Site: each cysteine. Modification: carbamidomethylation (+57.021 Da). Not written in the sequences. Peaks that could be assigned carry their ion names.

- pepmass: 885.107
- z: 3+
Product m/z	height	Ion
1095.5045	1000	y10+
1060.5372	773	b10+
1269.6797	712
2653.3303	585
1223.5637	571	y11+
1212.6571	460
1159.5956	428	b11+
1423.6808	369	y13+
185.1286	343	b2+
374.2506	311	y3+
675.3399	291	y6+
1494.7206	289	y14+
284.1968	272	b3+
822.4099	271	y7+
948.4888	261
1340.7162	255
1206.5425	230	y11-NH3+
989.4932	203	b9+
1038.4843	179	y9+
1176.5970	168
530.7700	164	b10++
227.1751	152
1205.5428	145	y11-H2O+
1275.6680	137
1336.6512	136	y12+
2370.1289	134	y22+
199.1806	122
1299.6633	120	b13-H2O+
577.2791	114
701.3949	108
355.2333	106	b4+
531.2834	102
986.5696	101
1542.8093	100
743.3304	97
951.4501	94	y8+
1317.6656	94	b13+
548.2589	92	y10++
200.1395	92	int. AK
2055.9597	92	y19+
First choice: ALVAKDFDEAVASLQGSEFGEDARK
Estimated probability: 99%
Explained intensity: 66%; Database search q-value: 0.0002; From protein: Archaeal A1A0-type ATP synthase, subunit C (atpC, A0A060HTY0); Residues: 141-165; Measured neutral mass: 2652.299 Da; Order not fixed by the main ion series: A1-L2, K5-D6, F7-E9, G20-D22, A23-K25

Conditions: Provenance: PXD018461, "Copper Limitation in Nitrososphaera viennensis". The sample derives from Nitrososphaera viennensis EN76. The study examines how the soil ammonia-oxidizing archaeon Nitrososphaera viennensis responds to copper limitation induced by the chelator TETA. Transcriptomics compared copper-limited and copper-replete cultures. Proteomics covered only two copper-limited cultures harvested on day 13, with no control proteomes. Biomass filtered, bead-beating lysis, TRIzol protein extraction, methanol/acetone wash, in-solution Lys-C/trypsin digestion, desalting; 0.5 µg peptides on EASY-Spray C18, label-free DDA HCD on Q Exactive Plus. Recorded for this sample: strain: EN76; material: cells; treatment: copper limitation (TETA chelator); time: 13 days; extract: TRIzol protein extract. Protein digestion was performed with trypsin. The peptides were measured on Q Exactive Plus. The peak lists were processed by MaxQuant, which moves fragments of known charge to their 1+ m/z.